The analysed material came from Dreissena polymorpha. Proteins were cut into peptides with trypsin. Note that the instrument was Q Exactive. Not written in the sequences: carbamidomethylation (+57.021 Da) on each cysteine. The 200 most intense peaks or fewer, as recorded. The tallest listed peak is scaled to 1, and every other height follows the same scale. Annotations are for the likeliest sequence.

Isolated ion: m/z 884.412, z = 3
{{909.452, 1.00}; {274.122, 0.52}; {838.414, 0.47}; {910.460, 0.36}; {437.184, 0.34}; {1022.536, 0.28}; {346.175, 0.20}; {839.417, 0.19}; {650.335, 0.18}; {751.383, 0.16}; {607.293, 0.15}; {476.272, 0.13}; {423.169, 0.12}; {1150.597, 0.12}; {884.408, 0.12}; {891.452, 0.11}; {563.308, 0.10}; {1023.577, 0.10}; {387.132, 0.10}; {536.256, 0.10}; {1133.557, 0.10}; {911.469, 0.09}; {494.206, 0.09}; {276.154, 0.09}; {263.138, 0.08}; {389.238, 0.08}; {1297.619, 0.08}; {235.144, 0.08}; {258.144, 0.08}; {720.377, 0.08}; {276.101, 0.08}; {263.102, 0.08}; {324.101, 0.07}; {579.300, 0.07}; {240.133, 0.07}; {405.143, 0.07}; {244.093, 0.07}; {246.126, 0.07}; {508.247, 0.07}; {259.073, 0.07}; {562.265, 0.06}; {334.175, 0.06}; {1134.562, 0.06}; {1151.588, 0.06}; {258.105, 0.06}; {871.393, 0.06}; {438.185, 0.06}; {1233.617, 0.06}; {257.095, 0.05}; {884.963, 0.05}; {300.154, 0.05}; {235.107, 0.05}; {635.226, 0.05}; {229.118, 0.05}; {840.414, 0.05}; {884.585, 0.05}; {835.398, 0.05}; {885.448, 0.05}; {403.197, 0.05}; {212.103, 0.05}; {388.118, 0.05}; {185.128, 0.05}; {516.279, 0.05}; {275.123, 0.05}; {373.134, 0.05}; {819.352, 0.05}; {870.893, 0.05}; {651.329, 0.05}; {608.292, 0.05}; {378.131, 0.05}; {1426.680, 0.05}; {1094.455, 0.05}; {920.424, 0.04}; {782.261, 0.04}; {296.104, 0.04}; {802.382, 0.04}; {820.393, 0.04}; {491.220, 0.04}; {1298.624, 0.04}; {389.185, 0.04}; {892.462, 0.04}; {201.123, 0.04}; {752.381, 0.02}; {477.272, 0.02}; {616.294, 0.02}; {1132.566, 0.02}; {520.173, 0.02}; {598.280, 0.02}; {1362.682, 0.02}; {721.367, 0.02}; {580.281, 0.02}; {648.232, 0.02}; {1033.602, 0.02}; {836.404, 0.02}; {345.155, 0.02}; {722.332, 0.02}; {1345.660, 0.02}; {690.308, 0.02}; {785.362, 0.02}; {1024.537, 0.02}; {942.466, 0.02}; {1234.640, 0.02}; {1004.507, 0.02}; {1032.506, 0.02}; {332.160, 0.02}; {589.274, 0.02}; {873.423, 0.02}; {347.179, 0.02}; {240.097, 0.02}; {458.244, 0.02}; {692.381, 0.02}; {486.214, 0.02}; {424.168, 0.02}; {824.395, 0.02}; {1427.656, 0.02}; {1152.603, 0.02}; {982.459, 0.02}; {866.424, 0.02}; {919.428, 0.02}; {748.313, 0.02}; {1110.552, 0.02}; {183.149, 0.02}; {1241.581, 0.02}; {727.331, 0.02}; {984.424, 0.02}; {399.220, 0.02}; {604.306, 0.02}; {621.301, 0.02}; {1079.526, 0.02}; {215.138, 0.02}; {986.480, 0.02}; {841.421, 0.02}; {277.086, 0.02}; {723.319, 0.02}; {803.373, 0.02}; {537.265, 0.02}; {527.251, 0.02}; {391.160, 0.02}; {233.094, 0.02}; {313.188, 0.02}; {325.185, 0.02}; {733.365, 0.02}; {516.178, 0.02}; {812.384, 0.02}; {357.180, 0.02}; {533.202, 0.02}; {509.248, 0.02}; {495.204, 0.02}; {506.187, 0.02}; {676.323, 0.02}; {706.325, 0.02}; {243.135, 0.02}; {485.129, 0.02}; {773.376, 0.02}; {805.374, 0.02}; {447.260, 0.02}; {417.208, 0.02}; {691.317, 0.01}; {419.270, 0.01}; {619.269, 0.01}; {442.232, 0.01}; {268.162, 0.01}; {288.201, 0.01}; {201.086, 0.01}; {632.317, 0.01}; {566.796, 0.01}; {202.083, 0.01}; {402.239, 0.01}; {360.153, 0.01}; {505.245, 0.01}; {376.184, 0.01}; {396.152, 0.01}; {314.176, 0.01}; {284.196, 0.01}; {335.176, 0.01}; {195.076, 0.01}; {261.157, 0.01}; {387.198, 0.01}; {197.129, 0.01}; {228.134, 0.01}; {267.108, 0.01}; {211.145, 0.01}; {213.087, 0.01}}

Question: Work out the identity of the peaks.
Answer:
276.154: y2
389.238: y3
476.272: y4
563.308: y5
650.335: y6
751.383: y7
838.414: y8
909.452: y9
1022.536: y10
1150.597: y11
1297.619: y12
1426.680: y13
274.122: b2
437.184: b3
536.256: b4
607.293: b5
720.377: b6
835.398: b7
982.459: b8
258.144: y2-H2O
632.317: y6-H2O
733.365: y7-H2O
820.393: y8-H2O
891.452: y9-H2O
1004.507: y10-H2O
1132.566: y11-H2O
1133.557: y11-NH3
566.796: y11-H2O++
1362.682: y13-CH4SO
589.274: b5-H2O
246.126: a2
692.381: a6
884.408: precursor+++
185.128: AL internal
201.123: SL internal
215.138: LE-CO internal
229.118: LD internal
235.107: DF-CO internal
235.144: YV-CO internal
243.135: LE internal
244.093: DQ internal
259.073: EM(ox)-H2O internal
263.102: DF internal
263.138: YV internal
276.101: M(ox)Q internal
277.086: EM(ox) internal
284.196: VAL internal
296.104: CY-CO internal
300.154: ALD internal
313.188: QIA internal
324.101: CY internal
334.175: YVA internal
373.134: DQE internal
376.184: LDF internal
378.131: DFD internal
387.132: QEM(ox)-H2O internal
389.185: M(ox)QI internal
391.160: FDQ internal
405.143: QEM(ox) internal
423.169: CYV internal
447.260: YVAL internal
494.206: CYVA internal
506.187: DFDQ internal
520.173: DQEM(ox) internal
533.202: QEM(ox)Q internal
275.123: b2 13C
335.176: YVA internal 13C
438.185: b3 13C
477.272: y4 13C
495.204: CYVA internal 13C
608.292: b5 13C
752.381: y7 13C
836.404: b7 13C
839.417: y8 13C
840.414: y8 13C2
841.421: y8 13C3
892.462: y9-H2O 13C
910.460: y9 13C
911.469: y9 13C2
1134.562: y11-NH3 13C
1298.624: y12 13C

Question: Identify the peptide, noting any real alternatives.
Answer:
  LCYVALDFDQEM(ox)QIASTSSSLEK (confidence 0.99)